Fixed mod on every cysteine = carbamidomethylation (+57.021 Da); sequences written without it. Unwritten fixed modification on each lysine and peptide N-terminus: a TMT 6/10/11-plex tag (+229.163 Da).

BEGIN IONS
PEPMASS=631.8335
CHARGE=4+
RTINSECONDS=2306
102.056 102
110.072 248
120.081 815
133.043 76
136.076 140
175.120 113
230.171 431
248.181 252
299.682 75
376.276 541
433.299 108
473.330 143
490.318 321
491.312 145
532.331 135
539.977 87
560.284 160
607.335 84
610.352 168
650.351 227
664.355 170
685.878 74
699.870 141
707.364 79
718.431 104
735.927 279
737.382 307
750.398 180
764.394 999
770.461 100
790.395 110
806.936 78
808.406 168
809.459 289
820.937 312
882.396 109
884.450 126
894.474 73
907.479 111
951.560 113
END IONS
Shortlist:
  LSSGMSRPPANAEIFSCNK (confidence 99%)
Modifications: only the fixed ones; Error: +2.7 ppm; Share of listed intensity explained: 57%; Bond coverage: 9 of 18; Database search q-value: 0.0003
Ions assigned: {"b13++": 764.394, "imm. F": 120.081, "y1": 376.276, "intact tag": 230.171, "y2": 490.318, "b14++": 820.937, "y4": 737.382, "y3": 650.351, "b11++": 664.355, "b12++": 699.870, "y5": 884.450, "imm. E": 102.056, "b10++": 607.335, "imm. C(cam)": 133.043, "b15++": 894.474}

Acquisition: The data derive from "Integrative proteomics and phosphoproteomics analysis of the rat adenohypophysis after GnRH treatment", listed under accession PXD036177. This one is from Rattus norvegicus. Enzymatic digestion was performed using trypsin. Precursors were fragmented using HCD; instrument: Q Exactive HF.